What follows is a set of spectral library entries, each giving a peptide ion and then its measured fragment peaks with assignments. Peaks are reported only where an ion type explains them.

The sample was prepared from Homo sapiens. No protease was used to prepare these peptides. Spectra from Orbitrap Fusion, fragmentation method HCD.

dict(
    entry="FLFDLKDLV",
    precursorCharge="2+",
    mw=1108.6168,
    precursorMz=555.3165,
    mz_array=np.array([84.081,86.096,118.086,120.081,201.123,229.118,233.165,261.160,263.103,357.214,376.186,472.240,474.292,496.776,504.281,523.256,587.376,702.402,849.471,879.459,962.554,992.543]),
    intensity_array=np.array([10,49,6,100,4,2,35,18,3,4,3,2,4,2,2,2,6,7,29,3,2,8]),
    assignment=["imm(K-NH3)","imm(L/I)","y1","imm(F)","internal DL-CO","internal DL","a2","b2","internal FD","internal DLK","internal LFD","internal DLKD","y4","b8++","internal FDLK","b4","y5","y6","y7","b7","y8","b8"]
)
Estimated probability: 0.99